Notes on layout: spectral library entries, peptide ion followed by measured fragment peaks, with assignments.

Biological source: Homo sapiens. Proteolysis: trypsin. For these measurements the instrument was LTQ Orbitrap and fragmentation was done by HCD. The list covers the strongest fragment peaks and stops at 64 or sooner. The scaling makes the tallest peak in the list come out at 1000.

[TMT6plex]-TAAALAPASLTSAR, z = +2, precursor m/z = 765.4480
110.071 : 91
112.087 : 81 (immonium R-NH3)
115.087 : 71
141.102 : 68 (internal AP-CO)
158.093 : 169 (y1-NH3)
169.097 : 148 (internal AP)
173.150 : 89
175.119 : 608 (y1)
175.156 : 138
186.153 : 81
188.160 : 139
212.103 : 76
229.130 : 116 (y2-NH3)
230.171 : 989 (tag ion)
238.119 : 192 (internal PAS-H2O)
246.157 : 105 (y2)
248.181 : 81
256.130 : 255 (internal PAS)
287.192 : 135
303.223 : 262 (a1)
316.162 : 86 (y3-NH3)
331.218 : 508 (b1)
333.189 : 87 (y3)
341.220 : 64
351.204 : 91
358.230 : 96
369.214 : 74 (internal PASL)
374.260 : 168 (a2)
402.256 : 526 (b2)
417.209 : 69 (y4-NH3)
434.238 : 96 (y4)
445.298 : 158 (a3)
452.251 : 93
470.261 : 66 (internal PASLT)
473.293 : 719 (b3)
516.336 : 122 (a4)
530.316 : 67
531.318 : 115
544.330 : 919 (b4)
574.362 : 87
601.353 : 73
602.355 : 154
629.419 : 102 (a5)
657.414 : 804 (b5)
728.452 : 1000 (b6)
743.433 : 79
756.441 : 119 (prec-H2O^2)
785.417 : 168 (y8-NH3)
802.443 : 625 (y8)
856.458 : 70 (y9-NH3)
873.480 : 379 (y9)
896.542 : 78 (b8)
983.572 : 89 (b9)
986.565 : 299 (y10)
1057.602 : 353 (y11)
1128.638 : 354 (y12)
1199.677 : 419 (y13)
1300.726 : 252
1328.735 : 70
1354.746 : 99
1355.744 : 117
1357.753 : 83
1371.760 : 304
1372.762 : 690
Confidence: 0.99

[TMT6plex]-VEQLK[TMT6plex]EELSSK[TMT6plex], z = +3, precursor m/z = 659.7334
110.071 : 95
120.081 : 48
136.076 : 48
158.092 : 30
159.092 : 76
173.150 : 44
175.119 : 76
175.157 : 64
186.153 : 26
188.160 : 45
230.170 : 689 (tag ion)
248.181 : 73
301.244 : 71 (a1)
329.239 : 69 (b1)
331.218 : 135
376.276 : 142 (y1)
416.308 : 44
444.302 : 173
445.306 : 298
458.281 : 61 (b2)
463.307 : 42 (y2)
473.327 : 32
501.323 : 115
502.326 : 242
502.365 : 43
517.355 : 58
518.357 : 162
527.339 : 92
528.343 : 298
533.276 : 30
545.350 : 287
546.353 : 1000
550.340 : 72 (y3)
561.272 : 134
586.340 : 60 (b3)
587.417 : 46
615.411 : 55
629.380 : 32
631.443 : 175
641.428 : 121
643.891 : 27
657.888 : 67 (b7^2)
663.426 : 52 (y4)
674.358 : 95
682.333 : 55
699.424 : 56 (b4)
702.398 : 36
714.429 : 31 (b8^2)
716.396 : 51
745.392 : 44
760.455 : 34 (y9^2)
792.463 : 41 (y5)
810.391 : 26
824.982 : 50 (y10^2)
874.513 : 57
902.023 : 35
910.037 : 60
910.535 : 168
921.510 : 28 (y6)
1206.608 : 32
1662.942 : 44
1664.930 : 41
1666.955 : 35
1668.948 : 33
Confidence: 0.99

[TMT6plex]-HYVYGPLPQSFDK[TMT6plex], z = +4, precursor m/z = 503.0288
110.071 : 148 (immonium H)
115.087 : 515
116.071 : 50
120.081 : 1000 (immonium F)
136.076 : 999 (immonium Y)
155.082 : 203 (internal GP)
162.092 : 44
173.150 : 47
175.119 : 69
175.156 : 64
183.149 : 250
198.088 : 38
198.124 : 65 (internal PQ-CO)
207.113 : 202
209.092 : 42
221.093 : 51 (internal YG)
226.119 : 418 (internal PQ)
230.170 : 608 (tag ion)
235.144 : 37
240.172 : 38
248.181 : 138
251.653 : 59
263.103 : 36 (internal FD)
265.650 : 234 (b2^2)
268.130 : 68
268.166 : 55 (internal GPL)
295.140 : 133 (internal PQS-H2O)
296.124 : 52
301.187 : 598
313.151 : 120 (internal PQS)
315.184 : 202 (b3^2)
318.146 : 74 (internal YGP)
339.235 : 84 (a1)
346.140 : 50
367.229 : 813 (b1)
375.274 : 48
376.276 : 843 (y1)
382.719 : 68
396.717 : 98 (b4^2)
403.234 : 36
425.227 : 653 (b5^2)
467.252 : 43 (y6-NH3^2)
473.753 : 206 (b6^2)
490.300 : 38
491.303 : 770 (y2)
516.797 : 41
530.242 : 42
530.293 : 845 (b2)
547.320 : 54
573.363 : 52
601.367 : 105 (a3)
628.377 : 90
629.361 : 626 (b3)
638.372 : 243 (y3)
707.396 : 41 (y4-H2O)
725.404 : 388 (y4)
764.430 : 49 (a4)
792.424 : 205 (b4)
835.444 : 40 (y5-H2O)
836.436 : 177 (y5-NH3)
849.446 : 861 (b5)
853.463 : 41 (y5)
1031.592 : 76 (a7)
1059.580 : 61 (b7)
Confidence: 0.99